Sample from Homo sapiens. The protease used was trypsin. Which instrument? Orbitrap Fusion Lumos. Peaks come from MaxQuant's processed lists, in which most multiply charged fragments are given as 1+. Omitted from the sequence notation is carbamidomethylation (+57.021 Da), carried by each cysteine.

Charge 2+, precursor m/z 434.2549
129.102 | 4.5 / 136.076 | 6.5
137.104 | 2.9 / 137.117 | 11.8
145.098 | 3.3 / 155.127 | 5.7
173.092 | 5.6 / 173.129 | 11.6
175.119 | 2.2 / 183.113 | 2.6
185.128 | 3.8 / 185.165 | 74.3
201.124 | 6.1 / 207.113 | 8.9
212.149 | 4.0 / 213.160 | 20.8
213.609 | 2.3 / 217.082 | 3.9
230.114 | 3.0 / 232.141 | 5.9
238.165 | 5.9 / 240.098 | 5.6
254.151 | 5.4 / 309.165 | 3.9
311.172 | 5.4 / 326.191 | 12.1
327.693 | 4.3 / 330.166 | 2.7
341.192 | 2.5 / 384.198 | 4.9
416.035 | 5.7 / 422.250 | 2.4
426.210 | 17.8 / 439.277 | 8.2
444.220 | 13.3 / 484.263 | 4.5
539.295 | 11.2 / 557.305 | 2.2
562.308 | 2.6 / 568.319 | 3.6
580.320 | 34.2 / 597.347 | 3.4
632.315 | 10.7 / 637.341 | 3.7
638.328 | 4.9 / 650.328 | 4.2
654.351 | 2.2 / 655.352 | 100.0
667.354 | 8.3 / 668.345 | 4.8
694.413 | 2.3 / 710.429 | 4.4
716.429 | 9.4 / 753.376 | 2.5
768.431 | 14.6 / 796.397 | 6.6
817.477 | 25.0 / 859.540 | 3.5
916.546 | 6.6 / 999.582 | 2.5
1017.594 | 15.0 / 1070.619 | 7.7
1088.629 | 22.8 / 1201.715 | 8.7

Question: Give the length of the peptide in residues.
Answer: It has 8 residues.

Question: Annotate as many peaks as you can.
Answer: y1 +K[Label:13C(6)15N(2)] at 155.127; y2 +G at 212.149; y3 +N at 326.191; y4 +L at 439.277; y5 +E at 568.319; y6 +S at 655.352; y7 +I at 768.431; b2 +VI at 213.160; y1-H2O at 137.117; y3-NH3 at 309.165; y4-NH3 at 422.250; y6-H2O at 637.341; y6-NH3 at 638.328; a2 at 185.165; int. IS-CO at 173.129; int. IS-H2O at 183.113; int. IS at 201.124; int. SE at 217.082; int. ISE at 330.166

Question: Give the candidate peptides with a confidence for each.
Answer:
* VISELNGK[Label:13C(6)15N(2)] (99%)

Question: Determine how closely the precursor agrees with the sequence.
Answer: Error in ppm: 0.0 (calculated m/z 434.2549).

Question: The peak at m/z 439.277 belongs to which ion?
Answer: The signal at m/z 439.277 corresponds to y4, namely the last 4 residues (LNGK), charge 1+.

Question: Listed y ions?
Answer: y1, y2, y3, y4, y5, y6 and y7.

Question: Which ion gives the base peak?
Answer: m/z 655.352 corresponds to y6, i.e. the last 6 residues (SELNGK), charge 1+.